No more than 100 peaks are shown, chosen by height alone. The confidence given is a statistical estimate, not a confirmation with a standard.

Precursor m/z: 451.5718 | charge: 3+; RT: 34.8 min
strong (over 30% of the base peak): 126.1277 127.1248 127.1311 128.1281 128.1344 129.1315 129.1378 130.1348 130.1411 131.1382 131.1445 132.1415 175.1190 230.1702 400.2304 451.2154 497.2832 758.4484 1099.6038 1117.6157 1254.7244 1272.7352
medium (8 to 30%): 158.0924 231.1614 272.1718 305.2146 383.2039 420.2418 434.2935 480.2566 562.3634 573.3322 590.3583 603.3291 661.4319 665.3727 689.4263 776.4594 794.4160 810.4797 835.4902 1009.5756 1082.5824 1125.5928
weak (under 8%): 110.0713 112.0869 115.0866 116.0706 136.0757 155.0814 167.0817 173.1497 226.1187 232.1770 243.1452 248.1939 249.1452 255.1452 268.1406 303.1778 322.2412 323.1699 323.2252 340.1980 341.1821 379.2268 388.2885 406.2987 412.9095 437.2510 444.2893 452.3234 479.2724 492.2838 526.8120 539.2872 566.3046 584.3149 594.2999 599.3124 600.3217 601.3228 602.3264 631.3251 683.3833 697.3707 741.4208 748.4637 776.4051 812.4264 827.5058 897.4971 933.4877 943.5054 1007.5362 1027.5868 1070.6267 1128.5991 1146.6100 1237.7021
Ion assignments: 175.1190: y1+; 303.1778: y3+; 400.2304: y4+; 497.2832: y5+; 249.1452: y5++; 231.1614: b1++; 590.3583: b2+; 689.4263: b3+; 158.0924: y1-NH3+; 383.2039: y4-NH3+; 480.2566: y5-NH3+; 566.3046: y6-H3PO4+; 665.3727: y7-H3PO4+; 794.4160: y8-H3PO4+; 573.3322: b2-NH3+; 758.4484: b4-H3PO4+; 1009.5756: b7-H3PO4+; 562.3634: a2+; 661.4319: a3+; 226.1187: PGA internal; 323.1699: PPGA internal; 112.0869: imm. R-NH3; 305.2146: intact tag; 126.1277: tag reporter; 127.1248: tag reporter; 127.1311: tag reporter; 128.1281: tag reporter; 128.1344: tag reporter; 129.1315: tag reporter; 129.1378: tag reporter; 130.1348: tag reporter; 130.1411: tag reporter; 131.1382: tag reporter; 131.1445: tag reporter; 132.1415: tag reporter
Assignment: (tmtpro)-REVS(ph)PPGAR
Confidence: 0.99
Modifications: a TMTpro tag on the N-terminus and phosphorylation on S4
Calculated monoisotopic mass: 1351.6934 Da
Precursor mass error: +0.1 ppm
Intensity explained: 64%
Cleavages seen: 7 of 8
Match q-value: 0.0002
From protein: Biorientation of chromosomes in cell division protein 1-like 1 (Bod1l, E9Q6J5)
Position in protein: 3007-3015
Organism: Mus musculus
Neutral mass: 1351.694 Da

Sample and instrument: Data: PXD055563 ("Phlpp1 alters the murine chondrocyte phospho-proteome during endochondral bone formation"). Taxonomy: Mus musculus. Sample conditions: material: chondrocytes; extract: phosphopeptide enriched (Fe-NTA); fraction: 10. The enzyme used for digestion was trypsin. Tandem mass spectra were obtained on Orbitrap Fusion Lumos.